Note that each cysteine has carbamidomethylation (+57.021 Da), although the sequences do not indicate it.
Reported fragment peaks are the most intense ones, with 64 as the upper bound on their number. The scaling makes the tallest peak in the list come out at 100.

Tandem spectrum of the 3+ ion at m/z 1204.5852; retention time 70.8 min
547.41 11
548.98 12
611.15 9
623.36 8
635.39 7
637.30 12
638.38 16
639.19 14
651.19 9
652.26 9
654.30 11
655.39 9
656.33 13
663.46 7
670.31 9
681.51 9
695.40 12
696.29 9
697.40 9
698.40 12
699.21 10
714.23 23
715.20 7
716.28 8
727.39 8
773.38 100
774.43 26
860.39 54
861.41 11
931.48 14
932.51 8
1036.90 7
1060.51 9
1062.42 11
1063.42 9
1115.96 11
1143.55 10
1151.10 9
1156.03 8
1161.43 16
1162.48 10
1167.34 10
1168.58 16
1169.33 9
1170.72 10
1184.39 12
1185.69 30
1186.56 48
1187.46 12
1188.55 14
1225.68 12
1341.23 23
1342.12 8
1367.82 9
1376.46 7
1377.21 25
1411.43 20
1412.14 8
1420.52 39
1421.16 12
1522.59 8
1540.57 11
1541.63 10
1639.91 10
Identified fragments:
- 547.41: y4
- 773.38: y6
- 774.43: y6 isotope
- 860.39: y7
- 861.41: y7 isotope
- 931.48: y8
- 932.51: y8 isotope
- 1036.90: y19^2
- 1060.51: y9
- 1062.42: b9
- 1063.42: b9 isotope
- 1143.55: b10-18
- 1156.03: b21^2
- 1161.43: b10
- 1162.48: b10 isotope
- 1168.58: y21^2
- 1188.55: y10
- 1341.23: b24^2
- 1367.82: b25-18^2
- 1376.46: b25^2
- 1420.52: b26^2
- 1522.59: b13-18
- 1540.57: b13
- 1541.63: b13 isotope
Proposed sequence: SLSEECQEVVDTYGSSILSLLLQEASPELVCR (0.90)
Mods: only the fixed ones
Molecular formula: C153H251N39O57S2
Calculated mass: 3610.7382 Da
Error: -1.2 ppm
Intensity explained: 47%
From protein: Prosaposin (PSAP, F6YQM5)
Residues: 351-382
Protein's organism: Equus caballus
Observed mass: 3610.734 Da
Order taken from the database: S1-V9, T12-Y13, G14-L21, P27-E28, L29-R32

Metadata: Species: Equus caballus. Protease for the digest: trypsin. Note that the instrument was Orbitrap Fusion. The fragment scans are low resolution (about ±0.5 m/z).